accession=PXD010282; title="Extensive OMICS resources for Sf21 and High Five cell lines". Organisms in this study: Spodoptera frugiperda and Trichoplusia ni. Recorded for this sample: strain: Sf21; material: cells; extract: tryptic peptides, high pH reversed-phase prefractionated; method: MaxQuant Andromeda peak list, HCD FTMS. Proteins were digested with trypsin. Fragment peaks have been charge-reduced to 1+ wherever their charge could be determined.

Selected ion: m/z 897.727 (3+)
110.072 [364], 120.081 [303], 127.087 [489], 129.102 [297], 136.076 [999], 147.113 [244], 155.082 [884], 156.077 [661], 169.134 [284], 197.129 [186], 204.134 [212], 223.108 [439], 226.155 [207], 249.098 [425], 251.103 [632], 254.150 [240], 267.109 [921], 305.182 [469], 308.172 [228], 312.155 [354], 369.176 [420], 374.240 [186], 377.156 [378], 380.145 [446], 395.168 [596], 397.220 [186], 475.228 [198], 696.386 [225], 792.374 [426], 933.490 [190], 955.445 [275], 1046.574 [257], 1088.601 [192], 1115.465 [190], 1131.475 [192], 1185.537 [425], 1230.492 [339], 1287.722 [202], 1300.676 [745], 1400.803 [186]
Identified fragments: y1 (147.113), y2 (204.134), y3 (305.182), y8 (792.374), y9 (955.445), y10 (1115.465), y11 (1230.492), b3 (308.172), b6 (696.386), b10 (1185.537), y1-H2O (129.102), immonium H (110.072), immonium F (120.081), immonium Y (136.076)
Interpretation: LGHLFQMQDDYIDC(cam)YGDESVTGK
Reliability: 90%
Modified residues: carbamidomethylation on C14; Calculated mass: 2690.1629 Da; Intensity explained: 33%; Precursor neutral mass: 2690.159 Da; Residues the ladder does not order: L1-H3, L4-Q6, M7-D10, Y11-I12, G16-V20